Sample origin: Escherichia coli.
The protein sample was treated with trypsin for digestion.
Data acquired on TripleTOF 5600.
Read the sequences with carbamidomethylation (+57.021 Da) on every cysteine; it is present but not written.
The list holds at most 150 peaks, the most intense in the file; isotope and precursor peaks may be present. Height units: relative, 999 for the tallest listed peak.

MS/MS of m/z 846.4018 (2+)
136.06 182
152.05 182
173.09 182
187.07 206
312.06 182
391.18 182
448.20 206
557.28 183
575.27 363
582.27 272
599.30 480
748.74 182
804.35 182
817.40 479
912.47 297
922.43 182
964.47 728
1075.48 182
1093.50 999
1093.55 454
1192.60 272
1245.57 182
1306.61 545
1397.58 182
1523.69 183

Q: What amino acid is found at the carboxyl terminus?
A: The residue is lysine (K).

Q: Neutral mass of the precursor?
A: 1690.789 Da; that is (m/z − 1.00728) times 2.

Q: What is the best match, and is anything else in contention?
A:
- AEGQNVEFEIQDGQK | 0.99

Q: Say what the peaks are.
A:
m/z 173.09: a2
m/z 575.27: y5
m/z 817.40: y7
m/z 964.47: y8
m/z 1075.48: y9-H2O
m/z 1093.50: y9
m/z 1245.57: b11
m/z 1306.61: y11

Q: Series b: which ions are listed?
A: b11.

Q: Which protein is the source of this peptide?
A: Cold shock-like protein CspC (cspC, P0A9Y8), residues 45 to 59.

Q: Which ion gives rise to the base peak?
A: It is y9 at m/z 1093.50: the last 9 residues (EFEIQDGQK), charge 1+.